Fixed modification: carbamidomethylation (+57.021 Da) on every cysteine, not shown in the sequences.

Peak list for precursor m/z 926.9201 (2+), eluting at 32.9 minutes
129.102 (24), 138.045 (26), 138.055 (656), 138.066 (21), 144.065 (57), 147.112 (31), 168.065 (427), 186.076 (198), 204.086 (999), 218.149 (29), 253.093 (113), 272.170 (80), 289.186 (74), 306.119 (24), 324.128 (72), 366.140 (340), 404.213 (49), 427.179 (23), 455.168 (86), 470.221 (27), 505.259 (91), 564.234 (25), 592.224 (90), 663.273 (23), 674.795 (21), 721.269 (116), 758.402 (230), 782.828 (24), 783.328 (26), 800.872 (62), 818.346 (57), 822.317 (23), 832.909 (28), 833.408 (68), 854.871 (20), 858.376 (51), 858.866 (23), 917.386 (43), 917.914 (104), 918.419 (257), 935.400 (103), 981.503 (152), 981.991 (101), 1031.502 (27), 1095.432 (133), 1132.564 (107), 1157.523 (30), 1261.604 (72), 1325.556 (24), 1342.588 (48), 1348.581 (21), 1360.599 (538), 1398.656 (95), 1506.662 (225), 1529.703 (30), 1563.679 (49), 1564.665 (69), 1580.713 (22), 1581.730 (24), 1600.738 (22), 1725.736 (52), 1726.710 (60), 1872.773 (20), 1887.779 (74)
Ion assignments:
mz,ion
147.11,y1
218.15,y2
289.19,y3
404.21,y4
505.26,y5
758.40,y8
1132.56,y11
1261.60,y12
1398.66,y13
1529.70,y14
1600.74,y15
800.87,y15^2
253.09,b2
324.13,b3
455.17,b4
592.22,b5
721.27,b6
822.32,b7
935.40,b8
1095.43,b9
1348.58,b12
674.80,b12^2
782.83,b14^2
818.35,b15^2
129.10,y1-18
306.12,b3-18
917.39,b8-18
564.23,a5
917.91,precursor-18^2
470.22,int PGVTD
783.33,b14^2 isotope
Best candidate: HDAMHETLCPGVTDAAK (confidence 0.99)
Calculated mass: 1851.8244 Da
Intensity explained: 30%
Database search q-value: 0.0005
Protein's organism: Homo sapiens
Order not shown by the fragments: H1-D2, P10-V12

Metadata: Sample source (organism): Homo sapiens. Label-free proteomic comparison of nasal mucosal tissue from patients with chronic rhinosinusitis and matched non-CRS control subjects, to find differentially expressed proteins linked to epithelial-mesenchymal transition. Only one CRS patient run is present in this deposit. The protease used was trypsin. For these measurements the instrument was Q Exactive HF and fragmentation was done by HCD.